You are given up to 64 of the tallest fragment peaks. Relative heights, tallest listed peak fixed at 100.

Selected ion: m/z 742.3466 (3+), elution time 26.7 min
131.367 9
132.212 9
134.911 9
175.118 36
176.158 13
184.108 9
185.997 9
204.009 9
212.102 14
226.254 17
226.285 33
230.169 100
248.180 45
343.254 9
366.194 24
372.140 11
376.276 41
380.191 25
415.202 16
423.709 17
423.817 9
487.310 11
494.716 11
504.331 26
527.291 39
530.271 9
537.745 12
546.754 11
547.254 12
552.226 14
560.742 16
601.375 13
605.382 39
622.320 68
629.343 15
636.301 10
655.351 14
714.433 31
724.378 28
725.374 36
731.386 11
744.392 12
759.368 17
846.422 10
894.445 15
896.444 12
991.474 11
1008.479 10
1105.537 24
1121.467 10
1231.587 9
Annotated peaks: 376.276 y1+; 504.331 y2+; 605.382 y3+; 894.445 y5+; 1008.479 y6+; 1105.537 y7+; 622.320 b3+; 759.368 b4+; 380.191 b4++; 846.422 b5+; 423.709 b5++; 560.742 b7++; 487.310 y2-NH3+; 991.474 y6-NH3+; 415.202 b5-NH3++; 494.716 b6-H2O++; 552.226 b7-NH3++; 230.169 intact tag
Match: [TMT6plex]-FMNHSC[Carbamidomethyl]NPNC[Carbamidomethyl]ETQK[TMT6plex]
Reliability: 99%
Mods: a TMT 6/10/11-plex tag on the N-terminus, carbamidomethylation on C6, carbamidomethylation on C10 and a TMT 6/10/11-plex tag on K14; Formula: C86[13C]8H147N25[15N]2O29S3; Monoisotopic mass: 2224.0229 Da; Precursor error: -2.2 ppm; Explained intensity: 46%; Bond coverage: 9 of 13; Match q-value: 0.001

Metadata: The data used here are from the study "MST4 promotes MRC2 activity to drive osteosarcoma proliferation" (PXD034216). Species: Homo sapiens. Sample details: strain: SaOS-2; material: osteosarcoma cells; tmt mix: MST4 overexpression and empty vector control, three replicates each. Proteolysis was carried out with trypsin. Recorded with HCD fragmentation (instrument: Orbitrap Fusion).